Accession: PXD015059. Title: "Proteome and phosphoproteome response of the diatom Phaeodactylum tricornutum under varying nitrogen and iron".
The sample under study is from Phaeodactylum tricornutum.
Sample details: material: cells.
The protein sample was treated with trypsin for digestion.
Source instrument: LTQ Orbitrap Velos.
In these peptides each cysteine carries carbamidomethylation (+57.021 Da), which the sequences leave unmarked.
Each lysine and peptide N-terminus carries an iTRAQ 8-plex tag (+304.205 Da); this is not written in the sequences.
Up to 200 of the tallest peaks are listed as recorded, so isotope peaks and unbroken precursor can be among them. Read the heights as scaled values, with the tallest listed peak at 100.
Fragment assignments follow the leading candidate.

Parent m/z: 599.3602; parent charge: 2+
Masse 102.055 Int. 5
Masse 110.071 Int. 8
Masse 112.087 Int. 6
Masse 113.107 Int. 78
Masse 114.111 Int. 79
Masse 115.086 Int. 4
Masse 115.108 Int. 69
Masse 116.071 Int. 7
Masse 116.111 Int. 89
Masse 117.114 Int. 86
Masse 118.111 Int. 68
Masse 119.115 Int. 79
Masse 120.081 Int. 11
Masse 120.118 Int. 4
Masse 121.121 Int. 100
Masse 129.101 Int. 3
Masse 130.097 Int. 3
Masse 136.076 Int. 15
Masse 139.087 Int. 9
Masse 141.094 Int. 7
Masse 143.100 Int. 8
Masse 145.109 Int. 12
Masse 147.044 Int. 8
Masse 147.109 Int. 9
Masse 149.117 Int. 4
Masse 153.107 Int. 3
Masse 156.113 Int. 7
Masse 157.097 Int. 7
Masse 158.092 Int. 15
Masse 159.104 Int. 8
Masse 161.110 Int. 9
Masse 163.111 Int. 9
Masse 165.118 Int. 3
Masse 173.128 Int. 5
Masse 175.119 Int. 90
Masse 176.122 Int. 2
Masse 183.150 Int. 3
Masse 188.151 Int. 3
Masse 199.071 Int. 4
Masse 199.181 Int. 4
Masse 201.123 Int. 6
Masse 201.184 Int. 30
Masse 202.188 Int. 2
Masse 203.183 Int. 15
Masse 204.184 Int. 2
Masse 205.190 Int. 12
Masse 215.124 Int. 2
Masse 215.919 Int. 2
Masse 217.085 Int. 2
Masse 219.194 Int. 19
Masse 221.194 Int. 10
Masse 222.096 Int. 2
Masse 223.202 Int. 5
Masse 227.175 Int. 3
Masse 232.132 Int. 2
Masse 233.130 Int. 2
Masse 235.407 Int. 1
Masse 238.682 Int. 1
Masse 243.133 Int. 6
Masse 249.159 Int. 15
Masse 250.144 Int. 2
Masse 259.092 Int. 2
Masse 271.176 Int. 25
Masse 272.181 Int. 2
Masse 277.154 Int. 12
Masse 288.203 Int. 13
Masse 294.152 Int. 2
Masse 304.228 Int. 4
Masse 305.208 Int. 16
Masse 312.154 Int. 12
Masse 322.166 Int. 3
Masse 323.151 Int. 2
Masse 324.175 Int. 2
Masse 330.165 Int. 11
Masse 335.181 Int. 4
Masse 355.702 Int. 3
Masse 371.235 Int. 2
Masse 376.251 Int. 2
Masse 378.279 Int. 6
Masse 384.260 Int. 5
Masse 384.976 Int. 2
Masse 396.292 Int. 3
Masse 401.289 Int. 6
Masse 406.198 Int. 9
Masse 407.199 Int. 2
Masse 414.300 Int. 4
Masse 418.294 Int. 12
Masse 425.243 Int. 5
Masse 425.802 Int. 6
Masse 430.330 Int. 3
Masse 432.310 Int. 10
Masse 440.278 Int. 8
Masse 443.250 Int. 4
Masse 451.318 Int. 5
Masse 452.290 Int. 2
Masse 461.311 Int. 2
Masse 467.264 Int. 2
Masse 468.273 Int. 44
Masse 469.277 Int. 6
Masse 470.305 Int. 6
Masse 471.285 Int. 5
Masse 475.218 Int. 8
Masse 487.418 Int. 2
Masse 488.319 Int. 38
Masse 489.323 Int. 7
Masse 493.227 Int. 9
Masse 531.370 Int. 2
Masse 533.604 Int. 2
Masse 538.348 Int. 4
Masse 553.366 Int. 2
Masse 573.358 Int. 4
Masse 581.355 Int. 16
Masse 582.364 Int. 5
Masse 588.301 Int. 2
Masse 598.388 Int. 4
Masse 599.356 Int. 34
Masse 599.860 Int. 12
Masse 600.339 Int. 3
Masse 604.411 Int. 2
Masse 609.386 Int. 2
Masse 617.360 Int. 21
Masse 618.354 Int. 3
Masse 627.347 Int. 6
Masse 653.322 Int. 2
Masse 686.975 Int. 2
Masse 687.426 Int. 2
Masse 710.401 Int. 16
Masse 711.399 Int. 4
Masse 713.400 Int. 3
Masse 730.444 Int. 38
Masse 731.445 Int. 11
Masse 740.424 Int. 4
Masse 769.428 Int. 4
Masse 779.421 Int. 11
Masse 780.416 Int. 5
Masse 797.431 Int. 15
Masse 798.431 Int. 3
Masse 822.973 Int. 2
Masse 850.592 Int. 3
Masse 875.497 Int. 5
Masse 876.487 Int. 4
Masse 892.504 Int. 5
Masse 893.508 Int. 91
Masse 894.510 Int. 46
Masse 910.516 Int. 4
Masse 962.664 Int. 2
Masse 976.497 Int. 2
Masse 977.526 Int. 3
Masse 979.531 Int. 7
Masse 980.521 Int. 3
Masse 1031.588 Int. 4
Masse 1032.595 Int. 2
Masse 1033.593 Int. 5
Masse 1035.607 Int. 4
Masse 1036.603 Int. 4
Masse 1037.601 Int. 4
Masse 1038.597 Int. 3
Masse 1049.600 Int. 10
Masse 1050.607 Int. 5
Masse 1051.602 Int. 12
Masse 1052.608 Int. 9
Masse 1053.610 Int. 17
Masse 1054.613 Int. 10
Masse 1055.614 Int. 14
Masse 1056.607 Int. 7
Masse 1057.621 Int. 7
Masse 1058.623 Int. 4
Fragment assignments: 175.119 y1; 288.203 y2; 401.289 y3; 488.319 y4; 617.360 y5; 730.444 y6; 468.273 b1; 581.355 b2; 710.401 b3; 797.431 b4; 910.516 b5; 158.092 y1-17; 271.176 y2-17; 384.260 y3-17; 470.305 y4-18; 471.285 y4-17; 779.421 b4-18; 892.504 b5-18; 440.278 a1; 553.366 a2; 599.356 precursor^2; 312.154 int(IES-18); 330.165 int(IES); 443.250 int(IESL); 102.055 imm(E); 112.087 imm(R-17); 136.076 imm(Y); 113.107 reporter ion; 114.111 reporter ion; 115.108 reporter ion; 116.111 reporter ion; 117.114 reporter ion; 118.111 reporter ion; 119.115 reporter ion; 120.118 reporter ion; 121.121 reporter ion; 176.122 y1 M+1; 272.181 y2-17 M+1; 469.277 b1 M+1; 489.323 y4 M+1; 599.860 precursor^2 M+1; 711.399 b3 M+1; 731.445 y6 M+1; 798.431 b4 M+1
Candidate sequences:
1. YIESLLR (confidence 0.99)
Modified residues: only the fixed ones
Calculated monoisotopic mass: 1196.7072 Da
Precursor error: -1.1 ppm
Bond coverage: 6 of 6
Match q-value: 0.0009
Taxon: Phaeodactylum tricornutum
Measured neutral mass: 1196.706 Da
Stretches of unproven order: none